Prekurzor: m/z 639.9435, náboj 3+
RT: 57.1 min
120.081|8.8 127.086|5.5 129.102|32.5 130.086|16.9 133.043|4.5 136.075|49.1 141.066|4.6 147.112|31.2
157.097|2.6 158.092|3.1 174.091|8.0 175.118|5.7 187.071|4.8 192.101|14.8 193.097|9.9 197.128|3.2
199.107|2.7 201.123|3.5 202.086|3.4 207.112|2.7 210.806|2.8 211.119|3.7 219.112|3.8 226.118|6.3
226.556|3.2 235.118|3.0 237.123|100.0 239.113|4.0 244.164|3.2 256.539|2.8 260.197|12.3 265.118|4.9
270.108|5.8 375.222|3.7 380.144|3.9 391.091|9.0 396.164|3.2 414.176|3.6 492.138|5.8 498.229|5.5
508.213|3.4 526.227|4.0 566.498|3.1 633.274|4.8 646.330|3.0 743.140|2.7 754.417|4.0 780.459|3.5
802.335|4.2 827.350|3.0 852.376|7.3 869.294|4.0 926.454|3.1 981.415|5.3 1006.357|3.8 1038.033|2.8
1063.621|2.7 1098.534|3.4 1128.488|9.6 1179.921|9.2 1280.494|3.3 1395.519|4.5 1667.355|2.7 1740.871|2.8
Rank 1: TYDATTHFETTC(cam)DDIK, probability 99%
Formula: C81H120N20O32S; Theoretical neutral mass: 1916.8098 Da; Backbone bonds with an ion: 9 of 15; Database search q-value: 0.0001; From protein: Rab GDP dissociation inhibitor beta (GDI2, P50395); Location: 403-418; Taxon: Homo sapiens; Order taken from the database: T1-Y2, A4-T6, T10-D13
Labelled peaks: {"237.123": "a2", "136.075": "immonium Y", "129.102": "y1-H2O", "147.112": "y1", "130.086": "y1-NH3", "260.197": "y2", "1128.488": "y9", "391.091": "internal C(cam)DD", "120.081": "immonium F", "852.376": "y7", "492.138": "internal TC(cam)DD", "981.415": "y8", "265.118": "b2", "187.071": "internal DA", "633.274": "y10 2+", "133.043": "immonium C(cam)", "239.113": "internal TH", "380.144": "b3", "211.119": "internal TH-CO", "375.222": "y3", "414.176": "internal HFE", "396.164": "internal HFE-H2O", "827.350": "y14 2+"}

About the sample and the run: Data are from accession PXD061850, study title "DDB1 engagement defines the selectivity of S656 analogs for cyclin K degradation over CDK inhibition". The material is from Homo sapiens. Sample details: strain: OCI-AML5; material: cells. Digest: trypsin. Peptides were fragmented with HCD and the spectra were recorded on Q Exactive HF.